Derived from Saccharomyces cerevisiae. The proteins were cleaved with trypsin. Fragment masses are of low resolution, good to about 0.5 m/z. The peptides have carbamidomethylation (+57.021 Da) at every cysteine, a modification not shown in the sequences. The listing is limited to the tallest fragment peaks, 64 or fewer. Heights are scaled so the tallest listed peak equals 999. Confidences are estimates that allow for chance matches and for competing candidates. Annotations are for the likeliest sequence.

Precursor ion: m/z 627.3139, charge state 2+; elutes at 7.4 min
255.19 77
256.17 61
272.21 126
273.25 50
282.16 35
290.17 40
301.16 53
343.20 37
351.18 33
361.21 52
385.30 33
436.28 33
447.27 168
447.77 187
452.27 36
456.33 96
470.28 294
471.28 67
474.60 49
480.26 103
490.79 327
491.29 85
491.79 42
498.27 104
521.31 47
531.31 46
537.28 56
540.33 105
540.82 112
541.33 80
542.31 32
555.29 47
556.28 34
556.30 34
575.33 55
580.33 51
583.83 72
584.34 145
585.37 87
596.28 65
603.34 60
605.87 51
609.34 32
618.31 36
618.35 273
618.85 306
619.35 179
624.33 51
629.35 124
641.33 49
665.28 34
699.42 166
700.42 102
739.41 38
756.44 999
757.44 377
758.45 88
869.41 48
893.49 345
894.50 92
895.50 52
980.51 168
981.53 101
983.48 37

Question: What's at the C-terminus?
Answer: R = arginine.

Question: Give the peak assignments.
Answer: {"272.21": "y2", "385.30": "y3", "456.33": "y4", "585.37": "y5", "699.42": "y6", "756.44": "y7", "893.49": "y8", "447.27": "y8^2", "980.51": "y9", "490.79": "y9^2", "583.83": "y11^2", "361.21": "b4", "498.27": "b5", "555.29": "b6", "869.41": "b9", "255.19": "y2-17", "739.41": "y7-17", "343.20": "b4-18", "480.26": "b5-18", "537.28": "b6-18", "470.28": "a5", "641.33": "a7", "540.33": "y10^2 or b11^2", "618.35": "precursor-18^2", "757.44": "y7 iso1", "894.50": "y8 iso1", "981.53": "y9 iso1"}

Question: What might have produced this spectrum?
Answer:
1) SSVSHGNEAIPR: 0.99

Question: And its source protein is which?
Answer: Vacuolar amino acid transporter 4 (AVT4, P50944), residues 100 to 111.

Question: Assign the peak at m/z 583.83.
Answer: Ion: y11^2. m/z: 583.83. Corresponds to the last 11 residues (SVSHGNEAIPR), charge 2+.

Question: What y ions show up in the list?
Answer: y2, y3, y4, y5, y6, y7, y8, y9 and y11.